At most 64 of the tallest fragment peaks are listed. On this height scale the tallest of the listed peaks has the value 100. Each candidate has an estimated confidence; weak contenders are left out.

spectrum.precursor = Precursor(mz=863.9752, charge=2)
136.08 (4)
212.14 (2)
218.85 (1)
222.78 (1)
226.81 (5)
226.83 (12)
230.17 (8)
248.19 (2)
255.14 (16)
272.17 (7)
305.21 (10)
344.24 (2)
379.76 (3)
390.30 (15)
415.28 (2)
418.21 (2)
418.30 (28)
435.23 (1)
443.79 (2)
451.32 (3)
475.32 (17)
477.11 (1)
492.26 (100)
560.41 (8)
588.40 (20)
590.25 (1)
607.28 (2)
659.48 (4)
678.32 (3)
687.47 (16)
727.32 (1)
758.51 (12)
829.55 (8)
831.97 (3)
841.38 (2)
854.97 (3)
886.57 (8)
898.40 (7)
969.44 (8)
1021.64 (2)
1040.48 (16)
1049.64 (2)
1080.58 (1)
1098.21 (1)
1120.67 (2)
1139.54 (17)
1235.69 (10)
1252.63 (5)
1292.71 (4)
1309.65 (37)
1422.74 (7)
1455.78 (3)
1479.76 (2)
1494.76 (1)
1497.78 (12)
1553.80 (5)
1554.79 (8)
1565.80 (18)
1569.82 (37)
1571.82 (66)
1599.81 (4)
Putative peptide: [+304.2071]-IGIVAAGYADGYPR - very high
Modifications: a TMTpro tag on the N-terminus | Formula: C73[13C]7H124N18[15N]2O22 | Calculated mass: 1725.9375 Da | Mass error: -0.9 ppm | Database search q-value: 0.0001 | Residues the ladder does not order: P13-R14
Matched peaks:
mz,ion
136.08,imm Y
255.14,y2-17
272.17,y2
305.21,tag ion
390.30,a1
418.21,y3-17
418.30,b1
435.23,y3
475.32,b2
492.26,y4
560.41,a3
588.40,b3
590.25,y5-17
607.28,y5
659.48,a4
678.32,y6
687.47,b4
758.51,b5
829.55,b6
841.38,y7
854.97,prec-18^2+
886.57,b7
898.40,y8
969.44,y9
1021.64,a8
1040.48,y10
1049.64,b8
1120.67,b9
1139.54,y11
1235.69,b10
1252.63,y12
1292.71,b11
1309.65,y13
1455.78,b12

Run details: The enzyme used for digestion was trypsin. MS used: Orbitrap Fusion Lumos.